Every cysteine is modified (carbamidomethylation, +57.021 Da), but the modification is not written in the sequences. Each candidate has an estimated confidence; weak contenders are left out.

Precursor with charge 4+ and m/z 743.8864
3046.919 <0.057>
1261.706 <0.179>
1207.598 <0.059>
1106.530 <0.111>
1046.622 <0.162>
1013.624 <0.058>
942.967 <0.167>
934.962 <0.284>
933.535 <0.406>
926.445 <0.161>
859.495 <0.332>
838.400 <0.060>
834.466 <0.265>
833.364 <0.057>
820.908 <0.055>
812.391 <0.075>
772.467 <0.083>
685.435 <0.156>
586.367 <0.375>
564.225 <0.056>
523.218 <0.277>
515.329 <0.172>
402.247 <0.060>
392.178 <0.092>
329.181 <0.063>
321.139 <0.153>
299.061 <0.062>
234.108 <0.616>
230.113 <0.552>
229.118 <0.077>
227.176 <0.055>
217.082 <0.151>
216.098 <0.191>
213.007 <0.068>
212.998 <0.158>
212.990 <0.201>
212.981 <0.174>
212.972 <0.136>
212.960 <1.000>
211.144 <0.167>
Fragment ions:
| m/z | ion |
|---|---|
| 402.247 | y3 |
| 515.329 | y4 |
| 586.367 | y5 |
| 685.435 | y6 |
| 772.467 | y7 |
| 859.495 | y8 |
| 216.098 | b2 |
| 820.908 | b15 2+ |
| 934.962 | b17 2+ |
| 812.391 | b15-NH3 2+ |
| 926.445 | b17-NH3 2+ |
| 329.181 | internal NLT |
ID: QSPEHNLTHPELSVAVEMLSSVALINR selected as M+1
Posterior probability: 0.90
Could also be: nothing close
PTMs: none | Theoretical neutral mass: 2970.5233 Da | Matched intensity: 26% | Cleavages seen: 9 of 26 | From protein: Ras GTPase-activating-like protein IQGAP1 (IQGAP1, P46940) | Species: Homo sapiens | Measured neutral mass: 2971.516 Da (M+1 peak)

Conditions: Source species: Homo sapiens. Recorded for this sample: strain: primary adipose-derived stem cells; medium: StemPro E8 serum- and albumin-free medium; time: 24 h preconditioning; method: nanoUPLC C18 reversed phase, Q Exactive Plus, positive mode, label-free. Protease: trypsin. Fragmented using HCD.